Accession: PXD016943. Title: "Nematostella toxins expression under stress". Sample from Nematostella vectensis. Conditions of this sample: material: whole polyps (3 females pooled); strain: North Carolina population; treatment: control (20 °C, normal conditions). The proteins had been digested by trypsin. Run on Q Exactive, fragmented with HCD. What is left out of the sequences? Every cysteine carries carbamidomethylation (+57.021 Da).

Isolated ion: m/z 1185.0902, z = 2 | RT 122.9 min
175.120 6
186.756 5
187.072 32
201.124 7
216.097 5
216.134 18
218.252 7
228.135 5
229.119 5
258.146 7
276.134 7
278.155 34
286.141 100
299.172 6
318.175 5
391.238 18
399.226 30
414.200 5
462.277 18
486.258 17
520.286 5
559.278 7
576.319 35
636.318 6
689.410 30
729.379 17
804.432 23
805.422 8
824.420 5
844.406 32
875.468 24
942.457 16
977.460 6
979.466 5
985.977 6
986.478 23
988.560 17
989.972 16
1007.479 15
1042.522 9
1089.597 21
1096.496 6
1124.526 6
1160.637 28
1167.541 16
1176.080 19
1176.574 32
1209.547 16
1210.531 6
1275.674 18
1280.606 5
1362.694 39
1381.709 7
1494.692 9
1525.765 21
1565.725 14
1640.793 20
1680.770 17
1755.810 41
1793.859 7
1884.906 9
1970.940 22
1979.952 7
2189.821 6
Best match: DAVLSKDDYSDATLADINALMK
Match confidence: almost certain, 99%
Modified residues: none
Calculated mass: 2368.1468 Da
Precursor mass error: +8.0 ppm
Share of listed intensity explained: 84%
Order taken from the database: D1-A2, M21-K22
Annotation:
- 286.141: b3+
- 1755.810: y16+
- 1362.694: y13+
- 576.319: y5+
- 278.155: y2+
- 1176.574: p-NH3++
- 187.072: b2+
- 844.406: b8+
- 399.226: b4+
- 689.410: y6+
- 1160.637: y11+
- 875.468: y8+
- 804.432: y7+
- 1970.940: y18+
- 1525.765: y14+
- 1089.597: y10+
- 1640.793: y15+
- 1176.080: p-H2O++
- 1275.674: y12+
- 216.134: internal SK
- 462.277: y4+
- 391.238: y3+
- 988.560: y9+
- 729.379: b7+
- 1680.770: b16+
- 486.258: b5+
- 989.972: b19++
- 1209.547: b11+
- 942.457: y17++
- 1007.479: b9+
- 1565.725: b15+
- 1494.692: b14+
- 1042.522: y19++
- 1793.859: b17+
- 258.146: a3+
- 201.124: internal LS
- 299.172: internal INA
- 977.460: y18-NH3++
- 985.977: y18++
- 229.119: internal DI
- 414.200: internal ADIN
- 228.135: internal IN